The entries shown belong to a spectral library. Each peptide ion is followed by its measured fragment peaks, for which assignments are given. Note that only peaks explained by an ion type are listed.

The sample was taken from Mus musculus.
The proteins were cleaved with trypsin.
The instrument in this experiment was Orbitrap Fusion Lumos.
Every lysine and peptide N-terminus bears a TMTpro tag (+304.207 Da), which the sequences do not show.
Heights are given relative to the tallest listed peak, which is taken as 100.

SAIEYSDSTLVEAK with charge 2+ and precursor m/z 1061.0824
305.214  53 intact tag
364.253  16 a1
392.246  92 b1
435.289  19 a2
451.320  93 y1
463.284  94 b2
522.357  93 y2
548.372  30 a3
576.367  79 b3
651.399  67 y3
705.409  100 b4
750.468  44 y4
863.551  16 y5
868.474  38 b5
955.500  15 b6
1051.628  21 y7
1070.533  45 b7
1157.565  18 b8
1240.600  24 b9-H2O
1258.609  22 b9
ID confidence: very high

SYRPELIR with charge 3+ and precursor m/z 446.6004
112.087  15 R-NH3 immonium
136.076  23 Y immonium
158.092  15 y1-NH3
175.119  100 y1
227.102  12 int(PE)
271.176  10 y2-NH3
305.214  21 intact tag
314.194  7 y5(2+)
340.187  10 int(PEL)
364.252  8 a1
392.246  24 b1
401.287  25 y3
555.310  11 b2
627.382  68 y5
766.456  12 y6-NH3
929.519  13 y7-NH3
937.506  24 b5
1022.601  11 a6
1050.596  12 b6
ID confidence: very high

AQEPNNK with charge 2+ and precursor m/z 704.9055
305.214  29 intact tag
348.255  14 a1
376.251  44 b1
451.319  27 y1
476.314  5 a2
504.309  37 b2
565.362  18 y2
605.357  19 a3
633.352  71 b3
679.407  7 y3
759.433  9 y4-NH3
776.457  100 y4
844.447  13 b5
887.486  9 y5-H2O
905.498  15 y5
958.493  6 b6
1016.523  8 y6-NH3
1033.556  9 y6
ID confidence: very high

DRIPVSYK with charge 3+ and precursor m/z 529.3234
136.075  18 Y immonium
169.133  23 int(PV-CO)
197.127  13 int(PV)
305.213  26 intact tag
385.226  11 b4-NH3(2+)
420.239  19 b1
443.275  12 b5(2+)
451.317  65 y1
559.313  33 b2-NH3
576.340  71 b2
614.380  30 y2
672.397  100 b3-NH3
701.411  100 y3
800.479  11 y4
868.514  12 b5-NH3
885.543  12 b5
897.530  54 y5
972.573  12 b6
1107.646  12 a7
1135.642  24 b7
1166.718  37 y7
ID confidence: very high

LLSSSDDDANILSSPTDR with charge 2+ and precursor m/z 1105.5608
158.092  12 y1-NH3
175.119  66 y1
305.214  42 intact tag
390.304  37 a1
418.298  100 b1
471.220  25 y4-NH3
488.247  18 y4
531.382  34 b2
575.279  18 y5
618.416  15 b3
662.309  19 y6
1022.534  18 b7
1073.558  83 y10
1097.052  18 p-NH3(2+)
1188.585  46 y11
1208.600  12 b9
1303.609  32 y12
1322.644  23 b10
1592.704  13 y15
1679.733  16 y16
1792.807  23 y17
ID confidence: very high

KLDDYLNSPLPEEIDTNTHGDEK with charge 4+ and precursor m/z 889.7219
110.071  28 H immonium
305.215  29 intact tag
356.145  49 int(PEE)
451.320  87 y1
580.363  28 y2
695.390  23 y3
752.412  100 y4
965.629  36 b3
990.519  29 y6
1080.656  87 b4
1205.609  29 y8
1243.717  64 b5
1356.804  44 b6
1470.847  87 b7
1539.868  39 b8-H2O
1557.879  73 b8
1768.015  50 b10
1788.859  62 y13
ID confidence: very high